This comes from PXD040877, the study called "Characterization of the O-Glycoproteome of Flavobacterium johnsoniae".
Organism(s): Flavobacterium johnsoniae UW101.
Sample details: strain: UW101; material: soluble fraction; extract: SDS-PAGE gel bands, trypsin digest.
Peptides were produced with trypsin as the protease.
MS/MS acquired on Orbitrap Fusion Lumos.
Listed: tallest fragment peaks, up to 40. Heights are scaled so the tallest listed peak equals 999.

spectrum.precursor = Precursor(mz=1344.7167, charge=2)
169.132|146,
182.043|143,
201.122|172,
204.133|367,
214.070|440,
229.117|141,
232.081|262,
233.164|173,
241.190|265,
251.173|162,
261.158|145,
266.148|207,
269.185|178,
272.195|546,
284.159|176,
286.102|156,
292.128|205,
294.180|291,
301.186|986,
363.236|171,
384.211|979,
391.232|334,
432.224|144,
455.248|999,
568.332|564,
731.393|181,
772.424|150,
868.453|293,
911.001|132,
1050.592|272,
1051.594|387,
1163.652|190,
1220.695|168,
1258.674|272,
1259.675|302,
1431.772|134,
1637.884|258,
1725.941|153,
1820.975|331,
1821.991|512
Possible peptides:
1) [Acetyl]-LLDAIYHPPPVPSVIFLDLNMPGK (toss-up, 40%)
Measured neutral mass: 2687.419 Da
Assignments: 201.12 (internal LD-CO), 204.13 (y2), 229.12 (internal LD), 233.16 (internal IF-CO), 241.19 (a2), 251.17 (b2-H2O), 261.16 (internal IF), 269.19 (b2), 284.16 (y3-NH3), 294.18 (internal PPV), 301.19 (y3), 384.21 (b3), 391.23 (internal PPPV), 432.22 (y4), 455.25 (b4), 568.33 (b5), 731.39 (b6), 868.45 (b7), 911.00 (y17++), 1258.67 (b11), 1259.68 (b11 M+1), 1820.98 (y17), 1821.99 (y17 M+1)